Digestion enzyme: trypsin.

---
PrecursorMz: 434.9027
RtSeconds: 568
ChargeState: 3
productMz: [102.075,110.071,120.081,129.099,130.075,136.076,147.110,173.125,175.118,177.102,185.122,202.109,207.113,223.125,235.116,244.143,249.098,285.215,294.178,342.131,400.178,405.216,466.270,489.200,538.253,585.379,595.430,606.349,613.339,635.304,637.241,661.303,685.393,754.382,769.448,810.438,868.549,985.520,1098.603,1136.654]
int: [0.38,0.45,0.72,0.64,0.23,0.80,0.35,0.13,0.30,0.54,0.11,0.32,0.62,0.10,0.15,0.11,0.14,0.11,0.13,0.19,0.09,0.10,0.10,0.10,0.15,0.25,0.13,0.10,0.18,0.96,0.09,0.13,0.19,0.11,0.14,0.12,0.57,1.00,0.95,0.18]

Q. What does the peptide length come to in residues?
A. 11 residues.

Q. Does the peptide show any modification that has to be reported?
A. No, nothing to report.

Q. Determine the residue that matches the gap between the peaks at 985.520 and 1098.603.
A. That is a gap of 113.083, so it matches leucine or isoleucine (L/I) (residue mass 113.084).

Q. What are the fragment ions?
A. y(1) (175.118), y(5) (613.339), y(6) (769.448), y(8) (985.520), y(9) (1098.603), b(4) (405.216), a(2) (177.102), F immonium (120.081)

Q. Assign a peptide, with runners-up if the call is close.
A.
1) GFISERPNNIR, fairly high, 95%

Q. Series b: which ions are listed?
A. b4.